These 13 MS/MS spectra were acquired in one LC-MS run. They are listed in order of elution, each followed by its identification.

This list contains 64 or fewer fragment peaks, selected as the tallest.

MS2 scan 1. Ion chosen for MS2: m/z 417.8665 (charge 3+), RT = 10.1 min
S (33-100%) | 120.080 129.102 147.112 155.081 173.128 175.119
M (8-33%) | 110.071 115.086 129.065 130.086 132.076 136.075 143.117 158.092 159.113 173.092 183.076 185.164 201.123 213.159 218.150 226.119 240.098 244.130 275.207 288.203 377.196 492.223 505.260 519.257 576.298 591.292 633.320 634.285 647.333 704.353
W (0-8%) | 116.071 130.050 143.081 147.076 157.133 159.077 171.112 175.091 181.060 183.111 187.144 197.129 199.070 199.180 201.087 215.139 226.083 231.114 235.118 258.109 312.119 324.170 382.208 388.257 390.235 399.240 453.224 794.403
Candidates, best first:
  EAEQFAADDKK (prob. 99%)
Elemental formula: C53H82N14O21; Mass error: -0.2 ppm
Matched peaks: y(1)-H2O at 129.10; imm F at 120.08; y(1) at 147.11; y(1)-NH3 at 130.09; y(5) at 576.30; y(2) at 275.21; y(6) at 647.33; b(2)-H2O at 183.08; a(2) at 173.09; y(4) at 505.26; y(4)-H2O++ at 244.13; y(3) at 390.24; y(6)++ at 324.17; y(8)-NH3++ at 453.22; y(7) at 794.40; internal AAD at 258.11; b(2) at 201.09; b(3)-H2O at 312.12

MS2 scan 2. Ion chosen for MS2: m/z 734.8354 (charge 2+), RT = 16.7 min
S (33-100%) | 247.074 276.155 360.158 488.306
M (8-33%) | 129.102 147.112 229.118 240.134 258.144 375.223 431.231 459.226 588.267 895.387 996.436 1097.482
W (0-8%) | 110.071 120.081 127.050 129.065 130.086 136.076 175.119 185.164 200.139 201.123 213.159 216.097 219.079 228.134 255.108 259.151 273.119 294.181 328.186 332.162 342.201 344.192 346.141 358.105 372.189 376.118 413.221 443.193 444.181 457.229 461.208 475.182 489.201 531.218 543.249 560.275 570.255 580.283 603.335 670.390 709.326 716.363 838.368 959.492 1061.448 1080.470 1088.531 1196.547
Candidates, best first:
  GSQVTTGEENSGFR (prob. 90%)
Elemental formula: C59H93N19O25; Mass error: -1.9 ppm
Matched peaks: y(10) at 1097.48; y(9) at 996.44; y(8) at 895.39; b(3) at 273.12; y(11) at 1196.55; b(3)-H2O at 255.11; y(1) at 175.12; y(6) at 709.33; imm F at 120.08; b(4) at 372.19; y(5) at 580.28; b(2)-H2O at 127.05; a(4) at 344.19; y(7) at 838.37

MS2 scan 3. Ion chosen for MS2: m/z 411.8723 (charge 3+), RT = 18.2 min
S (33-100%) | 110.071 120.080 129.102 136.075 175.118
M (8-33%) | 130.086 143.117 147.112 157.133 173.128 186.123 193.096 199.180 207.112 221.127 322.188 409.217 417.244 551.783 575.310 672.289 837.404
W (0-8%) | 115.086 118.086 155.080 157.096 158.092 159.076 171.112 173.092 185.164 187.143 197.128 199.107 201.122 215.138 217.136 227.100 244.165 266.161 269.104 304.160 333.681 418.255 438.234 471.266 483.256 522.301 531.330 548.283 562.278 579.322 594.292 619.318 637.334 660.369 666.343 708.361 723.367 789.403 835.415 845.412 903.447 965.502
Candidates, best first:
  MHKEEGLSFR (prob. 99%)
Elemental formula: C53H84N16O16S; Mass error: -1.7 ppm
Matched peaks: imm F at 120.08; imm H at 110.07; y(1) at 175.12; y(3) at 409.22; y(7) at 837.40; y(9)++ at 551.78; y(2) at 322.19; y(5) at 579.32; y(1)-NH3 at 158.09; b(2) at 269.10; y(6) at 708.36; b(3)++ at 199.11; y(8) at 965.50; y(4) at 522.30; y(8)++ at 483.26

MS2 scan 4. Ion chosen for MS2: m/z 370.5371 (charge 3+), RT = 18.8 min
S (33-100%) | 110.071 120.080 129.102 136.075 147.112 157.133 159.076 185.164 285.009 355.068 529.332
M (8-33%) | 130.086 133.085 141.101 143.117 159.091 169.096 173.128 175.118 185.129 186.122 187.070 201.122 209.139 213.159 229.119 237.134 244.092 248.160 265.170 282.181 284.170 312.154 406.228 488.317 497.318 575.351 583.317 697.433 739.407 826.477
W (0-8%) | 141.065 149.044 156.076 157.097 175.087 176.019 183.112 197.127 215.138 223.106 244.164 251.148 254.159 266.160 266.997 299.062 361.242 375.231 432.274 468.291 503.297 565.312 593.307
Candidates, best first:
  AIDAGVDAIHK (prob. 99%)
Elemental formula: C48H80N14O16; Mass error: +1.6 ppm
Matched peaks: a(2) at 157.13; y(1)-H2O at 129.10; imm H at 110.07; y(1) at 147.11; y(1)-NH3 at 130.09; y(2) at 284.17; y(5) at 583.32; b(2) at 185.13; y(7) at 739.41; internal DAG at 244.09; y(2)-H2O at 266.16; y(4) at 468.29; y(5)-H2O at 565.31

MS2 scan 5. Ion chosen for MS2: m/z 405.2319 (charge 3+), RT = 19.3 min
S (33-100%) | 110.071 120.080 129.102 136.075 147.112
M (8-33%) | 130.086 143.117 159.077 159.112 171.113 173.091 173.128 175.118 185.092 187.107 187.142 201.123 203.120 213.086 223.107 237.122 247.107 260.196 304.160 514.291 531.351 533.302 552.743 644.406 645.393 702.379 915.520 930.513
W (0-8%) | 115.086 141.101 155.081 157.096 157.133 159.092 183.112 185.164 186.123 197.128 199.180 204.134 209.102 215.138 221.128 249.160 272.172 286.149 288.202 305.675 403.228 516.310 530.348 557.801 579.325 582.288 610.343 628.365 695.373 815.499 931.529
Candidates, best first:
  VSPDANKLEIK (prob. 99%)
Elemental formula: C53H92N14O18; Mass error: +2.0 ppm
Matched peaks: y(1)-H2O at 129.10; y(1) at 147.11; y(1)-NH3 at 130.09; a(2) at 159.11; b(2) at 187.11; y(2) at 260.20; y(9)++ at 514.29; y(8) at 930.51; y(7) at 815.50; y(10)++ at 557.80

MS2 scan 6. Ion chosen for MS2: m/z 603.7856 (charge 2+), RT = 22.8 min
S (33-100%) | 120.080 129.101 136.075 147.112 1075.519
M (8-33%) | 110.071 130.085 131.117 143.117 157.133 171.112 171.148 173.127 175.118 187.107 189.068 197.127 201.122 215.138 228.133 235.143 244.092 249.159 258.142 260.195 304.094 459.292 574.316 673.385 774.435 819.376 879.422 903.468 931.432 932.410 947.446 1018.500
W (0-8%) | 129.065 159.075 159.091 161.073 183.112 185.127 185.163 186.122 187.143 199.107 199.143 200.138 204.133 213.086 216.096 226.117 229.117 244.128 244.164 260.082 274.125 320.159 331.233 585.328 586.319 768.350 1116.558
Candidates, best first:
  MGDETVDQALK (prob. 99%)
Elemental formula: C49H83N13O20S; Mass error: -2.6 ppm
Matched peaks: y(1)-H2O at 129.10; y(1) at 147.11; y(10) at 1075.52; y(7) at 774.44; y(1)-NH3 at 130.09; y(5) at 574.32; y(6) at 673.39; b(3) at 304.09; b(2) at 189.07; y(9) at 1018.50; y(8) at 903.47; y(4) at 459.29; y(2) at 260.20; a(2) at 161.07; y(3) at 331.23

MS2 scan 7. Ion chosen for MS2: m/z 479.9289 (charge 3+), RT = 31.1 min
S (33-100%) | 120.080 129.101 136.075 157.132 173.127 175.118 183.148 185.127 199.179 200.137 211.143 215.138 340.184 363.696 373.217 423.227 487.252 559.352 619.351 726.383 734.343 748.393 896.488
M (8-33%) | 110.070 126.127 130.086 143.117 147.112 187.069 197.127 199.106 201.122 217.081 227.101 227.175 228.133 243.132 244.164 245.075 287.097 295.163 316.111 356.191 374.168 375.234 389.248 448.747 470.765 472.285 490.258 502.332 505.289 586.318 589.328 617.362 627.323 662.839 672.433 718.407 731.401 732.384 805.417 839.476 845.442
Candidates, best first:
  IADELGLHVDTVR (prob. 99%)
Elemental formula: C62H104N18O21; Mass error: +1.8 ppm
Matched peaks: y(1) at 175.12; a(2) at 157.13; y(6) at 726.38; y(8) at 896.49; b(2) at 185.13; y(6)++ at 363.70; imm H at 110.07; y(5) at 589.33; y(5)++ at 295.16; y(3) at 375.23; y(12)++ at 662.84; y(9)++ at 505.29; internal ADE at 316.11; y(8)++ at 448.75; y(11)++ at 627.32; y(4) at 490.26

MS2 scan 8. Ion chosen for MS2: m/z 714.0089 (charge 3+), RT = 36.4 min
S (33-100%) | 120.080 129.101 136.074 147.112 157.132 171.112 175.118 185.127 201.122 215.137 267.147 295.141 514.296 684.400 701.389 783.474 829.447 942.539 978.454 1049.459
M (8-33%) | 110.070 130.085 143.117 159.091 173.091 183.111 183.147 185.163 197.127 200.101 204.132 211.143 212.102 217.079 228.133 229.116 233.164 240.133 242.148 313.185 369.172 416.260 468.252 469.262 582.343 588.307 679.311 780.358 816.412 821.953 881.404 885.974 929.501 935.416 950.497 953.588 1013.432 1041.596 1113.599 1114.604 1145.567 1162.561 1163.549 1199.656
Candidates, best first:
  LASTHFYDNLPTTGNEFGR (prob. 90%)
Elemental formula: C95H138N26O31; Mass error: +1.3 ppm
Matched peaks: imm F at 120.08; imm Y at 136.07; y(9) at 978.45; a(2) at 157.13; b(9) at 1049.46; y(1) at 175.12; b(2) at 185.13; y(7) at 780.36; imm H at 110.07; y(8) at 881.40; y(6) at 679.31; b(8) at 935.42

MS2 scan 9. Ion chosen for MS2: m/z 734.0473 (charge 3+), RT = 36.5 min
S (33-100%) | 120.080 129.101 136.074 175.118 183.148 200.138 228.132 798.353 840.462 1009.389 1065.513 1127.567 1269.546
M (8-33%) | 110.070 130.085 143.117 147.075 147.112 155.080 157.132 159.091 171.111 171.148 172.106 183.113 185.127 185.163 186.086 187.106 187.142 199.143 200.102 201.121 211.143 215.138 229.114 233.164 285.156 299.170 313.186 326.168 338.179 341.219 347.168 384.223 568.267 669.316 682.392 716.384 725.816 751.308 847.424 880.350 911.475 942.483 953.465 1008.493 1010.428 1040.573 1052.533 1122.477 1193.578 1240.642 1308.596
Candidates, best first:
  VVNALGQPIDGAGPIETTEYR (prob. 99%)
Elemental formula: C96H154N26O33; Mass error: +1.3 ppm
Matched peaks: imm Y at 136.07; y(6) at 798.35; y(9) at 1065.51; y(1) at 175.12; y(8) at 1008.49; y(12) at 1308.60; y(11) at 1193.58; internal GAG at 186.09; a(2) at 171.15; y(5) at 669.32; internal NAL at 299.17; b(4) at 384.22; b(2) at 199.14; internal PID at 326.17; y(2) at 338.18; b(3) at 313.19; b(7) at 682.39; y(4) at 568.27; internal VNA at 285.16

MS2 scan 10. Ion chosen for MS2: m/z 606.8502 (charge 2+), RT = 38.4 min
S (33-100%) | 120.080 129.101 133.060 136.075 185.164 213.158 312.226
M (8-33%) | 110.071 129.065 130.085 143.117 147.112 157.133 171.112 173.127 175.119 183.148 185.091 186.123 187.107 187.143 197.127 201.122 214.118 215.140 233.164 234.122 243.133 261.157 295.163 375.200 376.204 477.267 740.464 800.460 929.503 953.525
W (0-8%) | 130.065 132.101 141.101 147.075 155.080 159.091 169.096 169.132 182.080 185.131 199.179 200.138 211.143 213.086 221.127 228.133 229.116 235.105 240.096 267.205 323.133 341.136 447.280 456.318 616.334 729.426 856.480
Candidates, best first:
  GIIEALNANGIK (prob. 90%)
Elemental formula: C53H93N15O17; Mass error: -1.3 ppm
Matched peaks: y(1)-H2O at 129.10; a(2) at 143.12; y(9) at 929.50; y(1) at 147.11; y(8) at 800.46; b(2) at 171.11; y(1)-NH3 at 130.09; y(6) at 616.33; y(7) at 729.43

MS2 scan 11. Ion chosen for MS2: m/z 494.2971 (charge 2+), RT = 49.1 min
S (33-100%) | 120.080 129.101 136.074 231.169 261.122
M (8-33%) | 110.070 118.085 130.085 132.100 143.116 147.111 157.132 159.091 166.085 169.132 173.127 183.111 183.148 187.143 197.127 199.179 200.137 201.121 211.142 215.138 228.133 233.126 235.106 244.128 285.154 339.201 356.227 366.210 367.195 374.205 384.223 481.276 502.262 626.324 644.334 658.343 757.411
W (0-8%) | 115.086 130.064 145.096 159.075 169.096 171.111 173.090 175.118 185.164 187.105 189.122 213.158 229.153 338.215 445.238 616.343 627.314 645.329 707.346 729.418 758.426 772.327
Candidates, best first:
  QVGVPYIIV (prob. 99%)
Elemental formula: C48H78N10O12; Mass error: -0.4 ppm
Matched peaks: imm Y at 136.07; y(2) at 231.17; b(4) at 384.22; b(6) at 644.33; b(3) at 285.15; b(4)-H2O at 366.21; y(1) at 118.09; internal PYI at 374.21; b(2) at 228.13; b(5) at 481.28; b(7) at 757.41; b(6)-H2O at 626.32; a(4) at 356.23; a(2) at 200.14; b(4)-NH3 at 367.20; y(2)-H2O at 213.16; b(6)-NH3 at 627.31; a(6) at 616.34

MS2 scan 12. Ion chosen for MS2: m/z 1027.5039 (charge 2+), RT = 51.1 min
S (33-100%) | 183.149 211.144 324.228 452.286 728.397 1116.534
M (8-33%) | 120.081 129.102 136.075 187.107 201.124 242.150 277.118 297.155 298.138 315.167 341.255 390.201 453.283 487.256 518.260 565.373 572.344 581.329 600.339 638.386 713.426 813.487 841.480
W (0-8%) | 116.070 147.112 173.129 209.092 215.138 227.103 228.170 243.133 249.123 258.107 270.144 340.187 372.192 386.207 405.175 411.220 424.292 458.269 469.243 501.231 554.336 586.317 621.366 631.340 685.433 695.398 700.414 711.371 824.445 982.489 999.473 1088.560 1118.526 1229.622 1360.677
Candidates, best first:
  TVSVGSYMIPLLQENC[Carbamidomethyl]DK (prob. 90%)
Elemental formula: C88H144N22O30S2; Mass error: +3.5 ppm
Matched peaks: y(9) at 1116.53; imm Y at 136.08; y(1)-H2O at 129.10; b(2) at 201.12; a(2) at 173.13; y(10) at 1229.62; y(11) at 1360.68; b(3)-H2O at 270.14; y(1) at 147.11

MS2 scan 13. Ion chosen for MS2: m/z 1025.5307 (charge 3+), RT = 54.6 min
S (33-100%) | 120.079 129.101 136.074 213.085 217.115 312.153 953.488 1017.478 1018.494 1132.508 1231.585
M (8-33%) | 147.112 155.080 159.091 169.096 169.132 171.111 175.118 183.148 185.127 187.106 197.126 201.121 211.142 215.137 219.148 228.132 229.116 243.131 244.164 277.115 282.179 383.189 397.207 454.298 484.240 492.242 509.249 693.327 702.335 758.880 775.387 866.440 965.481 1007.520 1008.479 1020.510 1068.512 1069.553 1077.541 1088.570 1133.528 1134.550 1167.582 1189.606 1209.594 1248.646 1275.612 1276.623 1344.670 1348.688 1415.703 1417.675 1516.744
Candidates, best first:
  GIKYPIADFEITPDVAIVDPDLAETM[Oxidation]PK (prob. 90%)
Elemental formula: C140H220N30O45S; Mass error: +4.3 ppm
Matched peaks: y(9) at 1017.48; imm F at 120.08; y(1)-H2O at 129.10; imm Y at 136.07; y(11) at 1231.59; y(10) at 1132.51; y(9)-CH4SO at 953.49; internal PDV at 312.15; y(11)-CH4SO at 1167.58; internal PDVA at 383.19; b(12) at 1348.69; y(1) at 147.11; y(10)-CH4SO at 1068.51; b(20)-NH3++ at 1069.55; b(2) at 171.11; y(4) at 492.24; internal PIAD at 397.21; y(13) at 1415.70; y(9)++ at 509.25; y(12) at 1344.67; b(3)-NH3 at 282.18; y(2) at 244.16

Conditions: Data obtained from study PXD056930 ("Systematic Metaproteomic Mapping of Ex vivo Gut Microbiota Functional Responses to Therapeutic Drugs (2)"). Sample details: organism: human gut metagenome; material: feces (ex vivo cultured gut microbiota). Proteolytic enzyme: trypsin. Measured on Orbitrap Exploris 480 (HCD).